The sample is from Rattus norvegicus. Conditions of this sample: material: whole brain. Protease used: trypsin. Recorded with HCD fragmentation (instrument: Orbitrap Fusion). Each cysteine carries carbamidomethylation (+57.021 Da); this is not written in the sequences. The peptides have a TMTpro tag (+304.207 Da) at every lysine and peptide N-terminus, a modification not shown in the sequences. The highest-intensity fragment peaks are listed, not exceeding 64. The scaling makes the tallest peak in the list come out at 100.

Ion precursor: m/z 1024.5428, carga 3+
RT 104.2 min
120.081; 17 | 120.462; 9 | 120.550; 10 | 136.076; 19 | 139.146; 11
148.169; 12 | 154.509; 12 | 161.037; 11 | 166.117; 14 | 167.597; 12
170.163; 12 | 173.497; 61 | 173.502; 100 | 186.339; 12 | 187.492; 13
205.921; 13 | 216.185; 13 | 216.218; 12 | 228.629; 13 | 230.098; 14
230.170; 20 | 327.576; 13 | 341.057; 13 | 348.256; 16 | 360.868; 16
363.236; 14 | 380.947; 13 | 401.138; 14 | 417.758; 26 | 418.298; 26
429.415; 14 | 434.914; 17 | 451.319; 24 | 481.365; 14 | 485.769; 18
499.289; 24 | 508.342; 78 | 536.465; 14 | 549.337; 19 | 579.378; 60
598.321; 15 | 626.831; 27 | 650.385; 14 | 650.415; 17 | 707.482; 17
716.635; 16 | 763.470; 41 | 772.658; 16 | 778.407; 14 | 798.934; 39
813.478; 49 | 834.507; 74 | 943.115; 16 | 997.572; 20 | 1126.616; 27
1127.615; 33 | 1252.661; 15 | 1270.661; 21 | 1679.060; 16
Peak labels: {"y1": 451.32, "y2": 508.34, "y3": 579.38, "y4": 650.42, "y5": 813.48, "b1": 418.30, "b2": 549.34, "b3": 650.39, "b4": 763.47, "b5": 834.51, "b6": 997.57, "b7": 1126.62, "b9": 1270.66, "b9-18": 1252.66, "imm F": 120.08, "imm Y": 136.08, "b7 13C": 1127.62}
Candidates:
1. LMTIAYESGVNLFDTAEVYAAGK (confidence 0.99)
Modified residues: only the fixed ones
Elemental formula: C127[13C]14H221N27[15N]4O42S
Calculated mass: 3070.6182 Da
Mass error: -3.8 ppm
Explained intensity: 42%
Bond coverage: 13 of 22
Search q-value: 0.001
Residues the ladder does not order: S8-G9, V10-V18